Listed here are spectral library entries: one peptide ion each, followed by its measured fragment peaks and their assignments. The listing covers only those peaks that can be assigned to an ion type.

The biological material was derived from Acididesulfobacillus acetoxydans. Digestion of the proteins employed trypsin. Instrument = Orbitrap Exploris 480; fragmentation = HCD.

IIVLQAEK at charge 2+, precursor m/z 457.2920
-----
101.071=49 [Imm-Q]
102.055=15 [Imm-E]
129.103=84 [y1-H2O]
130.087=23 [y1-NH3]
147.114=50 [y1]
185.166=76 [int(IV-CO)]
199.182=752 [a2]
200.105=18 [int(QA)]
213.161=56 [int(IV)]
227.177=259 [b2]
242.151=33 [int(LQ)]
258.147=28 [y2-H2O]
276.159=44 [y2]
313.188=24 [int(LQA)]
326.245=32 [b3]
329.147=29 [int(QAE)]
341.223=78 [int(VLQ)]
347.194=145 [y3]
412.257=55 [int(VLQA)]
442.232=24 [int(LQAE)]
475.253=133 [y4]
588.337=293 [y5]
669.395=15 [y6-H2O]
687.407=999 [y6]
800.492=262 [y7]
-----
Certainty: 99%

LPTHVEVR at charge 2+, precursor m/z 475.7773
-----
102.056=41 [Imm-E]
110.072=248 [Imm-H]
158.095=37 [y1-NH3]
175.120=210 [y1]
183.151=142 [a2]
199.110=50 [int(PT)]
211.146=86 [b2]
239.116=64 [int(TH)]
274.190=207 [y2]
294.181=38 [b3-H2O]
320.184=340 [y5²⁺]
361.703=77 [y6-H2O²⁺]
370.709=165 [y6²⁺]
403.233=91 [y3]
410.230=43 [y7-H2O²⁺]
419.235=999 [y7²⁺]
466.771=79 [precursor-H2O²⁺]
502.303=288 [y4]
564.277=49 [int(PTHVE)]
639.358=337 [y5]
740.408=446 [y6]
837.466=188 [y7]
-----
Certainty: 99%

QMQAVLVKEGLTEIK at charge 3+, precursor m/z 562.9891
-----
101.071=229 [a1]
102.055=100 [Imm-E]
129.103=999 [y1-H2O]
130.087=212 [y1-NH3]
147.114=367 [y1]
215.140=233 [int(LT)]
243.134=90 [int(EI)]
260.108=69 [b2]
260.198=236 [y2]
371.140=255 [b3-NH3]
442.178=130 [b4-NH3]
459.271=162 [y8²⁺]
490.293=86 [y4]
508.805=87 [y9²⁺]
540.261=136 [b5-H2O]
556.985=256 [precursor-H2O³⁺]
565.349=177 [y10²⁺]
614.882=127 [y11²⁺]
650.403=153 [y12²⁺]
653.348=183 [b6-H2O]
660.396=184 [y6]
705.918=201 [y13-NH3²⁺]
714.434=107 [y13²⁺]
752.414=120 [b7-H2O]
771.430=99 [y7-H2O]
789.438=307 [y7]
917.533=267 [y8]
1016.607=132 [y9]
-----
Certainty: 99%

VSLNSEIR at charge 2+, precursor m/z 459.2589
-----
159.113=261 [a2]
169.098=31 [b2-H2O]
173.129=157 [int(SL-CO)]
175.120=172 [y1]
187.109=250 [b2]
200.140=25 [int(LN-CO)]
201.124=69 [int(SL)]
228.135=64 [int(LN)]
271.177=26 [y2-NH3]
282.183=70 [b3-H2O]
288.204=145 [y2]
357.200=32 [y6-H2O²⁺]
417.249=58 [y3]
450.254=35 [precursor-H2O²⁺]
504.282=244 [y4]
600.309=36 [y5-H2O]
601.294=136 [y5-NH3]
618.324=884 [y5]
714.379=53 [y6-NH3]
731.408=710 [y6]
800.429=90 [y7-H2O]
818.441=999 [y7]
-----
Certainty: 99%